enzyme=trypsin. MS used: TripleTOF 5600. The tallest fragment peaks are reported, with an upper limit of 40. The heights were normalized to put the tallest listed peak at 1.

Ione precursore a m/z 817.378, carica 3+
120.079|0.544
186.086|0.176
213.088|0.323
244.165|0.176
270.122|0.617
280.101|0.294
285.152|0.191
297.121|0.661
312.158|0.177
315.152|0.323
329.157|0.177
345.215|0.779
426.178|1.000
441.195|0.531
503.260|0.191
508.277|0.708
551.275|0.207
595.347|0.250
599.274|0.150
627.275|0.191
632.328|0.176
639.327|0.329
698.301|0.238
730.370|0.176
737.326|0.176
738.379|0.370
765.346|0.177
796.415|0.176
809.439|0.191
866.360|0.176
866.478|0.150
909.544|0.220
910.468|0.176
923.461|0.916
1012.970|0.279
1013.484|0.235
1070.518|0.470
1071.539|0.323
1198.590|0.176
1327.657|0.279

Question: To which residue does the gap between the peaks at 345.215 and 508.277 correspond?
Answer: The gap equals 163.062 and corresponds to tyrosine (Y), which has a residue mass of 163.063.

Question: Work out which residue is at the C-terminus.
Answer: Lysine, written K.

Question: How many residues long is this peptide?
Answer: Residue count: 21.

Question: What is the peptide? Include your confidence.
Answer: (pyro)-QWQPDVEWAEQFGGAVMYPTK - 0.99

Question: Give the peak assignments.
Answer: 120.08: immonium F; 186.09: internal-GGA; 213.09: internal-PD; 270.12: a2; 312.16: internal-PDV; 345.22: y3; 426.18: b3; 441.20: internal-PDVE; 508.28: y4; 627.28: internal-PDVEW; 639.33: y5; 737.33: b6; 738.38: y6; 866.36: b7; 923.46: y9; 1012.97: y18 2+; 1070.52: y10; 1198.59: y11; 1327.66: y12

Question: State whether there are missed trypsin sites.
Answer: No site was missed.

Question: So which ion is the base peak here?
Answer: Peak at m/z 426.178, assigned b3: the first 3 residues (QWQ), charge 1+.

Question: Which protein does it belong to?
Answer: NADH dehydrogenase [ubiquinone] iron-sulfur protein 2, mitochondrial (A0A480XQH6), residues 91 to 111 (other genes whose proteins hold it: 6).

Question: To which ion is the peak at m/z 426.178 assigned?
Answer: At m/z 426.178: b3, corresponding to the first 3 residues (QWQ), charge 1+.